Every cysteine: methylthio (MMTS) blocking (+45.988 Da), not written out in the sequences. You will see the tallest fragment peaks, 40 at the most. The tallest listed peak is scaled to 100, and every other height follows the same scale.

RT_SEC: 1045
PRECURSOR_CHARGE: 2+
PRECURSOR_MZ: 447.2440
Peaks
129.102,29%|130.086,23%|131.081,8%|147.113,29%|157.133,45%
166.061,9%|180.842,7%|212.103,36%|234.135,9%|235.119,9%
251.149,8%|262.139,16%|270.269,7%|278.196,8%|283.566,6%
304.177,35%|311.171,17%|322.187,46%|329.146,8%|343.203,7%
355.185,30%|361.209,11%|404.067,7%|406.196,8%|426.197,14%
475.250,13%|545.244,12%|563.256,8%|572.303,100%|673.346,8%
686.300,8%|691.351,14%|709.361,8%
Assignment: ALHPNVDK, probability 0.99
Theoretical neutral mass: 892.4767 Da; Precursor mass error: -3.6 ppm; Share of listed intensity explained: 81%; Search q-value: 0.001; Precursor neutral mass: 892.473 Da
Fragment ions: 129.10 -> y1-H2O | 130.09 -> y1-NH3 | 147.11 -> y1 | 157.13 -> a2 | 212.10 -> PN internal | 235.12 -> HP internal | 251.15 -> LH internal | 262.14 -> y2 | 304.18 -> b3-H2O | 311.17 -> PNV internal | 322.19 -> b3 | 329.15 -> NVD internal | 355.19 -> y6 2+ | 361.21 -> y3 | 426.20 -> PNVD internal | 475.25 -> y4 | 572.30 -> y5 | 691.35 -> y6-H2O | 709.36 -> y6

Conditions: The specimen is from Marchantia polymorpha. Peptides were generated by digestion with trypsin. Measured on Orbitrap Exploris 480 (HCD).